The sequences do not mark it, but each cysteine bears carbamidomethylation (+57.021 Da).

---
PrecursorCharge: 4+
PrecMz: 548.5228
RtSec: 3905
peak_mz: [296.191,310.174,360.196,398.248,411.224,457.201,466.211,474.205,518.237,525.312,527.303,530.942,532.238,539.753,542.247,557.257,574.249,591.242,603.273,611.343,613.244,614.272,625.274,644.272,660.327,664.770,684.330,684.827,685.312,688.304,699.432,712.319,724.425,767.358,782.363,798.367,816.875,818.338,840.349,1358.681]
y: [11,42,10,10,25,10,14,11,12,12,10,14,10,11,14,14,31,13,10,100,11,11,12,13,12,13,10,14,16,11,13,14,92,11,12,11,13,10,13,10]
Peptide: NKSEDKNDFFNGALSLTYK
ID confidence: very likely, 90%
Could also be: n/a
PTMs: none; Share of listed intensity explained: 54%; Cleavages seen: 7 of 18; Protein match: TonB-linked outer membrane protein, SusC/RagA family (SAMN05444388_10228, A0A1M5IBV6); Protein positions: 435-453; Neutral mass: 2190.062 Da
Peaks accounted for:
310.174	y2
411.224	y3
457.201	b8-H2O²⁺
466.211	b8²⁺
539.753	b9²⁺
574.249	b5
611.343	y5
684.330	b6-H2O
685.312	b6-NH3
724.425	y6
782.363	b14-NH3²⁺
798.367	b7-H2O
1358.681	y12-NH3

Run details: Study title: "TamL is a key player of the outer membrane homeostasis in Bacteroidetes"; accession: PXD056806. Sample origin: Flavobacterium johnsoniae. Experimental condition: medium: CYE medium. The enzyme used for digestion was trypsin. The mass spectrometer used for acquisition was timsTOF Pro.